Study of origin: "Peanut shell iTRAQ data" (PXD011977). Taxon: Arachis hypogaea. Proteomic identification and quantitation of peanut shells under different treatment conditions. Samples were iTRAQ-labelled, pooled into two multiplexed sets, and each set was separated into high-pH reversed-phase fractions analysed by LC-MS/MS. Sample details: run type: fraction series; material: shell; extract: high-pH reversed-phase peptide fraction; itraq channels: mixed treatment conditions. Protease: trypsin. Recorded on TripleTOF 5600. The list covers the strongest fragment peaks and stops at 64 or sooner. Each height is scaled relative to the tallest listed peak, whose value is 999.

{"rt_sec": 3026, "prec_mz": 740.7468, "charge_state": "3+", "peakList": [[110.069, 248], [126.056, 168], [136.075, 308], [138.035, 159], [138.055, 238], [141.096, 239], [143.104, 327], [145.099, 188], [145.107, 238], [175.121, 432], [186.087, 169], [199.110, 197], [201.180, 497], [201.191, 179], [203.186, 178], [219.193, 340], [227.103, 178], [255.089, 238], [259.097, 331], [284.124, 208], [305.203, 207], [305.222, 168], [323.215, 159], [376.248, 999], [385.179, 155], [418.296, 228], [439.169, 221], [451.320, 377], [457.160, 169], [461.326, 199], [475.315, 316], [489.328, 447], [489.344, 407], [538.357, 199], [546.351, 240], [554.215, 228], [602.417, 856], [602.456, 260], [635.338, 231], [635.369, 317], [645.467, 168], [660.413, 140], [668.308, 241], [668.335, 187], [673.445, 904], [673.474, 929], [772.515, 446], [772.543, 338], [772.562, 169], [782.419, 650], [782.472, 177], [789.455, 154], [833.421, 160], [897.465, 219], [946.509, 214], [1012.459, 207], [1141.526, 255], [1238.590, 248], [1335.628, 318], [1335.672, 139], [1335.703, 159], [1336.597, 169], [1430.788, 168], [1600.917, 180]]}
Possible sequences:
* (itraq8)-ALLAVLPPEDDFPYTVR [high]
Formula: C97[13C]7H162N23[15N]O29
Matched intensity: 34%
Neutral mass: 2219.219 Da
Order not fixed by the main ion series: F12-V16
Fragment matches:
imm Y 136.075
y1 175.121
b1 376.248
b2 489.328
b3 602.417
y11 2+ 668.308
b4 673.445
b5 772.515
y6 782.419
y8 1012.459
y9 1141.526
y10 1238.590
y11 1335.628